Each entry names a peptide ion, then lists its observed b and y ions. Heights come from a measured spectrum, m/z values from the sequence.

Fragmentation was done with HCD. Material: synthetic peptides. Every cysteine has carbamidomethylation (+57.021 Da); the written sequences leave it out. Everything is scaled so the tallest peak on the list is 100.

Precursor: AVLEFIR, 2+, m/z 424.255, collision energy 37
171.113	33 = b(2)
175.119	49 = y(1)
284.197	1 = b(3)
288.203	9 = y(2)
435.271	59 = y(3)
564.314	59 = y(4)
677.398	100 = y(5)
776.466	3 = y(6)

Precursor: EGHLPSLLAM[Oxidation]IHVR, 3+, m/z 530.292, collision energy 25
175.119	12 = y(1)
187.071	12 = b(2)
206.127	10 = y(3)++
274.187	7 = y(2)
324.130	37 = b(3)
336.187	7 = y(5)++
371.705	24 = y(6)++
411.246	17 = y(3)
424.237	15 = b(8)++
428.247	17 = y(7)++
437.214	27 = b(4)
459.756	12 = b(9)++
524.330	12 = y(4)
528.305	7 = y(9)++
533.273	7 = b(10)++
576.832	100 = y(10)++
633.374	39 = y(11)++
671.366	27 = y(5)
734.383	27 = b(7)
742.403	39 = y(6)
847.467	12 = b(8)
855.487	7 = y(7)
918.504	7 = b(9)

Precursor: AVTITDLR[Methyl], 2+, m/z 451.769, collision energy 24
171.113	34 = b(2)
189.135	3 = y(1)
272.160	15 = b(3)
302.219	27 = y(2)
316.192	2 = y(5)++
366.716	10 = y(6)++
385.245	1 = b(4)
416.250	2 = y(7)++
417.246	7 = y(3)
518.293	62 = y(4)
631.377	26 = y(5)
714.403	2 = b(7)
732.425	100 = y(6)

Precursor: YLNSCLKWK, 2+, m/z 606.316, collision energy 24
147.113	14 = y(1)
277.155	43 = b(2)
333.192	23 = y(2)
391.198	12 = b(3)
461.287	9 = y(3)
468.242	43 = y(7)++
478.230	5 = b(4)
524.784	30 = y(8)++
533.263	1 = b(8)++
574.371	5 = y(4)
638.260	4 = b(5)
751.344	5 = b(6)
821.434	26 = y(6)
879.439	9 = b(7)
935.477	100 = y(7)
1048.561	6 = y(8)
1065.519	14 = b(8)

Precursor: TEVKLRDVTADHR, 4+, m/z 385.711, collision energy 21
156.593	10 = y(2)++
175.119	3 = y(1)
214.106	4 = y(3)++
231.098	21 = b(2)
249.625	3 = y(4)++
300.148	2 = y(5)++
312.178	27 = y(2)
330.166	1 = b(3)
348.201	2 = b(9)+++
349.683	1 = y(6)++
361.528	4 = y(9)+++
404.227	16 = y(10)+++
410.223	1 = b(11)+++
421.740	1 = b(7)++
427.205	8 = y(3)
437.249	100 = y(11)+++
471.274	2 = b(8)++
480.264	10 = y(12)+++
498.242	6 = y(4)
521.798	4 = b(9)++
541.789	13 = y(9)++
557.317	2 = b(10)++
599.290	3 = y(5)
605.836	8 = y(10)++
614.830	6 = b(11)++

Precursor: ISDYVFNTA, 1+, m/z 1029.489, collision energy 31
191.103	13 = y(2)
201.123	14 = b(2)
305.146	9 = y(3)
316.150	100 = b(3)
479.214	70 = b(4)
578.282	28 = b(5)
725.350	11 = b(6)

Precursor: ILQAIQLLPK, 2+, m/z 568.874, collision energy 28
147.113	9 = y(1)
227.175	54 = b(2)
244.166	88 = y(2)
355.234	34 = b(3)
356.242	5 = y(6)++
357.250	21 = y(3)
426.271	28 = b(4)
455.790	28 = y(8)++
470.334	11 = y(4)
512.332	15 = y(9)++
539.355	21 = b(5)
598.392	21 = y(5)
667.414	21 = b(6)
711.476	33 = y(6)
780.498	18 = b(7)
782.513	75 = y(7)
910.572	100 = y(8)
1023.656	13 = y(9)

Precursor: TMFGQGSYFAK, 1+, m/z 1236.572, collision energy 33
147.113	14 = y(1)
218.150	35 = y(2)
233.095	31 = b(2)
365.218	54 = y(3)
380.164	22 = b(3)
528.282	74 = y(4)
565.244	18 = b(5)
615.314	49 = y(5)
622.265	30 = b(6)
672.335	100 = y(6)
709.297	16 = b(7)
800.394	10 = y(7)
857.415	68 = y(8)
872.361	15 = b(8)
1004.484	68 = y(9)
1135.524	10 = y(10)

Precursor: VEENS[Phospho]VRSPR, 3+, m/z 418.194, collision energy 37
175.119	34 = y(1)
229.118	8 = b(2)
272.172	100 = y(2)
359.204	3 = y(3)
577.253	2 = y(9)++